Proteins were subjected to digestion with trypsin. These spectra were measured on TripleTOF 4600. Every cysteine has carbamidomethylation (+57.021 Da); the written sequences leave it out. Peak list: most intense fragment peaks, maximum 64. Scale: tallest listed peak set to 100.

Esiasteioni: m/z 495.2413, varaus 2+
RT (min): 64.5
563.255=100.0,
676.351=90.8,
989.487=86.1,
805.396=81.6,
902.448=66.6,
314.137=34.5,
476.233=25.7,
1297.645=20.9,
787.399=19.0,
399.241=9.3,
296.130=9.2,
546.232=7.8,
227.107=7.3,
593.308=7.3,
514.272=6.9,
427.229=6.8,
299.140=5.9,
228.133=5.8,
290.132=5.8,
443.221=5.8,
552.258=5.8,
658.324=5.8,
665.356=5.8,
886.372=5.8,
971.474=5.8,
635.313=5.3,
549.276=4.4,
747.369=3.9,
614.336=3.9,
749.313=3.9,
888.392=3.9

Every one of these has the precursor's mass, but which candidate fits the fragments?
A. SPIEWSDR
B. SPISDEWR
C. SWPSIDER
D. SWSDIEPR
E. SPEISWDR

E - SPEISWDR.

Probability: 99%
Labelled peaks: internal PE (227.11) | b3-H2O (296.13) | b3 (314.14) | b4 (427.23) | y7-NH3²⁺ (443.22) | y3 (476.23) | y4-NH3 (546.23) | y5 (676.35) | y6 (805.40) | y7 (902.45) | precursor (989.49)